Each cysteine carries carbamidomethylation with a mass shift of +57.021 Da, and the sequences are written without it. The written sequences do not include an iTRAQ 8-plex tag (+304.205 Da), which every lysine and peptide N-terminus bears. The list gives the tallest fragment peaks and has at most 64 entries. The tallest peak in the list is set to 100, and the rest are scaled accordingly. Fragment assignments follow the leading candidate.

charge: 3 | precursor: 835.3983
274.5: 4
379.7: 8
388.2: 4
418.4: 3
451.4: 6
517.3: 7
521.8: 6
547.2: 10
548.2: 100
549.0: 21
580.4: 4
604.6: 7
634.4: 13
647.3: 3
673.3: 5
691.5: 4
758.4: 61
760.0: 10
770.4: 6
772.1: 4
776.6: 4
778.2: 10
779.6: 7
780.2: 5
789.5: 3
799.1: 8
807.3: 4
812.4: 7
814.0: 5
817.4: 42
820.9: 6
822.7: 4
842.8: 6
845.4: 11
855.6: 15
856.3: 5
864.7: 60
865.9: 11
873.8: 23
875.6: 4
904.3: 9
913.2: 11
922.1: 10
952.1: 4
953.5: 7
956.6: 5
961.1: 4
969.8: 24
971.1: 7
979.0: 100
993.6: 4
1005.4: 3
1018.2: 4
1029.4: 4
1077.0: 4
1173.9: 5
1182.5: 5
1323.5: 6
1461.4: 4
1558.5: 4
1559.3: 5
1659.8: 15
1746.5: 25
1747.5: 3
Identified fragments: 451.4 y1 +K; 548.2 y2 +P; 274.5 y2(2+); 758.4 y4 +PI; 379.7 y4(2+); 845.4 y5 +S; 776.6 y11(2+); 634.4 b3 +DDV; 1182.5 b8; 1558.5 b11 +CSE; 1659.8 b12 +T; 1746.5 b13 +S; 873.8 b13(2+); 922.1 b14(2+) +P; 979.0 b15(2+) +I; 517.3 b2-H2O; 864.7 b13-H2O(2+); 913.2 b14-H2O(2+); 969.8 b15-H2O(2+); 549.0 y2+i; 1747.5 b13+i
Candidate: DDVTGCDDCSETSPIPK
How sure: very strong, 99%
PTMs: only the fixed ones | Formula: C88[13C]14H166N26[15N]2O40S2 | Calculated mass: 2503.1668 Da | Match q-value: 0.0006 | Neutral mass: 2503.173 Da | Order taken from the database: D1-V3, T4-C6, C9-E11

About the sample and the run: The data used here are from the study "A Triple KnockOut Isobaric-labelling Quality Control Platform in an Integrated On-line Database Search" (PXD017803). Sample: Saccharomyces cerevisiae. The proteins underwent trypsin digestion. Precursor fragmentation: CID. Fragment tolerance: 0.5 m/z.